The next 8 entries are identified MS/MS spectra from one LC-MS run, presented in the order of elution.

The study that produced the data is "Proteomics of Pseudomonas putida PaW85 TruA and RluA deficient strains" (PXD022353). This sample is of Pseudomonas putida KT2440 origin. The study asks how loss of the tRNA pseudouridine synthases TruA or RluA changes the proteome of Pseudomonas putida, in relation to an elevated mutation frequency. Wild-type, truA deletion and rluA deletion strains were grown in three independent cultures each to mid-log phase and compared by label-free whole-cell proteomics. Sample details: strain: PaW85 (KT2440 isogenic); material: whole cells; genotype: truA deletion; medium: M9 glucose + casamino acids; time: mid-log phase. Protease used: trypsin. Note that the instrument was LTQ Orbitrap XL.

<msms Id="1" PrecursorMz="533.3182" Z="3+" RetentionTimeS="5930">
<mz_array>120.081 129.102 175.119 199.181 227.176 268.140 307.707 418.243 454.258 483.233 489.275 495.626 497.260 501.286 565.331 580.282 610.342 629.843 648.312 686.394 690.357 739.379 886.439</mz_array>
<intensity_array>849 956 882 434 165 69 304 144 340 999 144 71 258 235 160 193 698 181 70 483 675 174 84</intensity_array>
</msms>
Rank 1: ILIEKTGGGDGLRLR (strong)
Molecular formula: C69H124N22O21
Error: +1.0 ppm
Share of listed intensity explained: 34%
Fragment annotation: y1 = 175.12, a2 = 199.18, b2 = 227.18, y5++ = 307.71, y14+++ = 495.63, y10++ = 501.29, y11++ = 565.33, y12++ = 629.84, y13++ = 686.39

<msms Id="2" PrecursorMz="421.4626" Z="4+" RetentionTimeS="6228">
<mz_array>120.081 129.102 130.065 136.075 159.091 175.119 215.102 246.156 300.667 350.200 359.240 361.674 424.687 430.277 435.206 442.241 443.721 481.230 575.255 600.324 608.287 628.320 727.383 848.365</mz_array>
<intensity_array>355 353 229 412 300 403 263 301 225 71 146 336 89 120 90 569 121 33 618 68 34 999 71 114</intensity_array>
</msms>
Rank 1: LMHEHEAIYEAIAR (strong)
Molecular formula: C74H115N21O22S
Error: -2.0 ppm
Share of listed intensity explained: 26%
Fragment annotation: immonium Y = 136.08, y1 = 175.12, y2 = 246.16, y3 = 359.24, b7++ = 424.69, y4 = 430.28, b8++ = 481.23, b7 = 848.37

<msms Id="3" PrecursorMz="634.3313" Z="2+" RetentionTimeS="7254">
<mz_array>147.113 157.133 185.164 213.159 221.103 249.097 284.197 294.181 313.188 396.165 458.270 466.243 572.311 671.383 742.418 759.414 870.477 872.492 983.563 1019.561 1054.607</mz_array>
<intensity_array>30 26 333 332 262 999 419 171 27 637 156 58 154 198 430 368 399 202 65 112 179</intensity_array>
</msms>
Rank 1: [Gln->pyro-Glu]-QHFLGATHVFK (very strong)
Molecular formula: C61H86N16O14
Error: -2.3 ppm
Share of listed intensity explained: 50%
Fragment annotation: y1 = 147.11, a2 = 221.10, b2 = 249.10, y2 = 294.18, b3 = 396.17, y7 = 759.41, y8 = 872.49, y9 = 1019.56
Another precursor seems to contribute: LVALQAVNPSVR [z=2] - b2 = 213.16, b3 = 284.20, y4 = 458.27, y5 = 572.31, y6 = 671.38, y7 = 742.42, y8 = 870.48, y9 = 983.56

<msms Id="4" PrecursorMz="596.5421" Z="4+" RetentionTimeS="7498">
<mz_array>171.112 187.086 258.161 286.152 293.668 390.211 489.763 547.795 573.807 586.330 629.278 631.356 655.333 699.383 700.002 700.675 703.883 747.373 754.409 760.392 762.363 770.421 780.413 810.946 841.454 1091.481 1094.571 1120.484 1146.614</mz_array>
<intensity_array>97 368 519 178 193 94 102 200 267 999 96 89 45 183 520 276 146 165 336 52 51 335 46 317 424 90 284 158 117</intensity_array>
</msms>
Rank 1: VWTNC[Carbamidomethyl]YHLYPAHAAFGGYKK (strong)
Molecular formula: C113H155N29O27S
Error: +1.0 ppm
Share of listed intensity explained: 41%
Fragment annotation: a2 = 258.16, b2 = 286.15, y9++ = 489.76, y11++ = 573.81, y12++ = 655.33, y6 = 699.38, y18+++ = 700.00, y7 = 770.42, y14++ = 780.41, y8 = 841.45, y11 = 1146.61

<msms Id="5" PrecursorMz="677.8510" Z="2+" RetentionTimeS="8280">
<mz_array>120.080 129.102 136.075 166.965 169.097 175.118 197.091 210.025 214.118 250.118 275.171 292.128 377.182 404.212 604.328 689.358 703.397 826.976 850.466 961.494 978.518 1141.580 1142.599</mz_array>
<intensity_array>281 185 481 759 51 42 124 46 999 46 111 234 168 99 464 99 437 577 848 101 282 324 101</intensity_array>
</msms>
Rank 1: VNYQFVSIEGAK (very strong)
Molecular formula: C62H95N15O19
Error: -4.0 ppm
Share of listed intensity explained: 75%
Fragment annotation: immonium F = 120.08, y1-H2O = 129.10, immonium Y = 136.08, b2-NH3 = 197.09, b2 = 214.12, y3 = 275.17, YQ internal = 292.13, b3 = 377.18, y4 = 404.21, y6 = 604.33, y7 = 703.40, y8 = 850.47, y9-NH3 = 961.49, y9 = 978.52, y10 = 1141.58

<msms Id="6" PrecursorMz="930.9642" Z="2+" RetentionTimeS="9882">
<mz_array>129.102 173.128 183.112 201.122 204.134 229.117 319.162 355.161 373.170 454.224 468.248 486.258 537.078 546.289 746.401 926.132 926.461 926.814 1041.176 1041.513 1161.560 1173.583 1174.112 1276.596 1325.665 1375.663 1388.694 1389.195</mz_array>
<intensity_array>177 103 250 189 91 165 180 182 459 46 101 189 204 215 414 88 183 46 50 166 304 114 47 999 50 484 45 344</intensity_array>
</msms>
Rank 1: GSIDLVDSDNVSLNLDGK (strong)
Molecular formula: C77H129N21O32
Error: +1.4 ppm
Share of listed intensity explained: 76%
Fragment annotation: y1-H2O = 129.10, SI-CO internal = 173.13, SI-H2O internal = 183.11, SI internal = 201.12, y2 = 204.13, ID internal = 229.12, y3 = 319.16, b4-H2O = 355.16, b4 = 373.17, b5-H2O = 468.25, b5 = 486.26, y5 = 546.29, y7 = 746.40, y11 = 1161.56, y12 = 1276.60, y13 = 1375.66

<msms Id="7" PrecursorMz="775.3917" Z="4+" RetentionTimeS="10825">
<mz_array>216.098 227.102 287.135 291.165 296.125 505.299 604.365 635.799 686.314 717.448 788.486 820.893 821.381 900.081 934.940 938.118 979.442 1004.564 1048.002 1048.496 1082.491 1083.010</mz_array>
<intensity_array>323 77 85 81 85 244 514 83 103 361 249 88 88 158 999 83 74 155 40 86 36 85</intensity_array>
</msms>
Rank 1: AISNWYKDRYEVDIDPESEAIVTIGSK (strong)
Molecular formula: C138H212N34O47
Error: +4.3 ppm
Share of listed intensity explained: 72%
Fragment annotation: PE internal = 227.10, y3 = 291.17, y5 = 505.30, y6 = 604.37, y7 = 717.45, y8 = 788.49, b13++ = 820.89, b15++ = 934.94, y10 = 1004.56, b17++ = 1048.00, b17++ isotope = 1048.50, b18-H2O++ = 1082.49

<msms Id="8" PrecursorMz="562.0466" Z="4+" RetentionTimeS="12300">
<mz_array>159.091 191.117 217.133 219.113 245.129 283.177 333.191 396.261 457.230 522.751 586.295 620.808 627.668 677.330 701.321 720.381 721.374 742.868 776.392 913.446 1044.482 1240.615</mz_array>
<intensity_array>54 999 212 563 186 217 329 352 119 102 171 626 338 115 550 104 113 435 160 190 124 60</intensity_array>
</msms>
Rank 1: AFFPGKLPFPVMHVDTQWK (strong)
Molecular formula: C110H157N25O24S
Error: +0.8 ppm
Share of listed intensity explained: 79%
Fragment annotation: immonium W = 159.09, a2 = 191.12, FP-CO internal = 217.13, b2 = 219.11, FP internal = 245.13, PGK internal = 283.18, y2 = 333.19, PGKL internal = 396.26, y7++ = 457.23, y8++ = 522.75, y10++ = 620.81, y5 = 677.33, y12++ = 742.87, y6 = 776.39, y7 = 913.45, y8 = 1044.48, y10 = 1240.62